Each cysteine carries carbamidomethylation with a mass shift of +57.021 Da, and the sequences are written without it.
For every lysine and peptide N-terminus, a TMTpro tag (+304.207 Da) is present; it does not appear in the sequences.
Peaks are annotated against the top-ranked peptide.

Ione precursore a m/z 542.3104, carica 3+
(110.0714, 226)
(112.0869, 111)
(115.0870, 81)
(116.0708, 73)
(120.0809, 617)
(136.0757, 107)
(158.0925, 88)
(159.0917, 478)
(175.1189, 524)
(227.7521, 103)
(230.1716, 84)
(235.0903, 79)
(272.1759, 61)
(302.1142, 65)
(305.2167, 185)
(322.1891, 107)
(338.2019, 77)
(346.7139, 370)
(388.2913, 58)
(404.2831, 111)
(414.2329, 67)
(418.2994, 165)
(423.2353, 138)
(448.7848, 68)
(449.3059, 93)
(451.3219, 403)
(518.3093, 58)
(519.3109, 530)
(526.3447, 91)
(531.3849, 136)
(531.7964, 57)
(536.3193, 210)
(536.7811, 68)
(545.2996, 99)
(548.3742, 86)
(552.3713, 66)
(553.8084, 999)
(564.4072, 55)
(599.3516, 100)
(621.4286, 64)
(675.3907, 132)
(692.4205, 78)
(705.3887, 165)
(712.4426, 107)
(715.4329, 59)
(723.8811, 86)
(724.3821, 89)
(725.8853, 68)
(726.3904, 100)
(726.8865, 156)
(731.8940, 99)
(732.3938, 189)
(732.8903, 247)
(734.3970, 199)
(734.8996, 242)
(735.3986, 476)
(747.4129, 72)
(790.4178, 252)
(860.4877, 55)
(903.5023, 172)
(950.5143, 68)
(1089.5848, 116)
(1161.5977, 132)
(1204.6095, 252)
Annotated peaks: 175.1189 y1 +R | 322.1891 y2 +F | 423.2353 y3 +T | 536.3193 y4 +L | 692.4205 y5 +R | 346.7139 y5++ | 553.8084 y8++ +WLD | 404.2831 b1 +V | 519.3109 b2 +D | 705.3887 b3 +W | 545.2996 b6++ +LDR | 158.0925 y1-NH3 | 518.3093 y4-H2O | 675.3907 y5-NH3 | 338.2019 y5-NH3++ | 790.4178 y6-NH3 | 903.5023 y7-NH3 | 1204.6095 y9-NH3 | 302.1142 int(DW) | 112.0869 imm R-NH3 | 120.0809 imm F | 159.0917 imm W | 305.2167 tag ion
Best match: VDWLDRLTFR, very high, 99%
Modifications: only the fixed ones | Precursor error: +2.2 ppm | Bond coverage: 8 of 9 | From protein: Phosphatidylinositol 3-kinase catalytic subunit type 3 (PIK3C3, Q8NEB9) | Residues: 190-199 | Neutral mass: 1623.909 Da

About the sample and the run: The sample was sourced from Homo sapiens. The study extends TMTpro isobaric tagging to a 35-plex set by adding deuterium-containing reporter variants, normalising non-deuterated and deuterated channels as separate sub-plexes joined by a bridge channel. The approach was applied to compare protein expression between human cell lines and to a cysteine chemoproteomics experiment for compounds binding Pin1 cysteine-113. Sample details: material: cells. The digesting enzyme was trypsin. Fragmentation was carried out by HCD.